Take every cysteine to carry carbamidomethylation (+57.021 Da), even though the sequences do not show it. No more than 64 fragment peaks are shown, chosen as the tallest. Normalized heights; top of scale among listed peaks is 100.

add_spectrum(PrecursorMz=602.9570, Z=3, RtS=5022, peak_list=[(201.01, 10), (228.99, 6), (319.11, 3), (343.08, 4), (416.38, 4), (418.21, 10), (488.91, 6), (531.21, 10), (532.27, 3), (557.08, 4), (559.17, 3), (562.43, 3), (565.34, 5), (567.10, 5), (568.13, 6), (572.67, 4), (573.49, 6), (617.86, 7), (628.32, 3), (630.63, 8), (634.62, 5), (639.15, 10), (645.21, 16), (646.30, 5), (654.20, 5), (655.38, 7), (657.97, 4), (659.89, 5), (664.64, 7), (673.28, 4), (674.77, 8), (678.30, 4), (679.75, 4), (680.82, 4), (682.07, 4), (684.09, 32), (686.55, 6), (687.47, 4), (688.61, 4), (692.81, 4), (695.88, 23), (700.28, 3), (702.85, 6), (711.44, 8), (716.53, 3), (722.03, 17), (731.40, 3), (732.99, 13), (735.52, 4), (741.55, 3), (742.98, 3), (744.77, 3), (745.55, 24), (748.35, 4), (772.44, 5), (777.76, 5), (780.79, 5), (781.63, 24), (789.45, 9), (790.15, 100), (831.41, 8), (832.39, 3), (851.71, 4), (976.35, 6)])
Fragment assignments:
319.11 → y_2
418.21 → y_3
531.21 → y_4
645.21 → y_5
831.41 → y_6
732.99 → y_12++
790.15 → y_13++
228.99 → b_2
343.08 → b_3
976.35 → b_9
639.15 → b_11++
201.01 → a_2
532.27 → y_4 M+1
646.30 → y_5 M+1
832.39 → y_6 M+1
Likeliest peptide: DINVHPDGQWNIVYH
Match probability: 0.99
Mods: none
Theoretical neutral mass: 1805.8485 Da
Share of listed intensity explained: 39%
Protein match: Pdp3-interacting factor 1 (ptf1, Q9P6N2)
Residues: 130-144
Observed mass: 1805.849 Da
Order taken from the database: D1-I2, V4-Q9, Y14-H15

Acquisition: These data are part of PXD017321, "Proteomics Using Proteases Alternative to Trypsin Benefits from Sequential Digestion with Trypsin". Origin (species): Schizosaccharomyces pombe OY26. Experimental condition: strain: oy26; material: whole cell lysate; extract: in-gel digest with AspN. Peptides were generated by digestion with Asp-N. For these measurements the instrument was LTQ Orbitrap Elite and fragmentation was done by CID. Fragment tolerance: 0.5 m/z.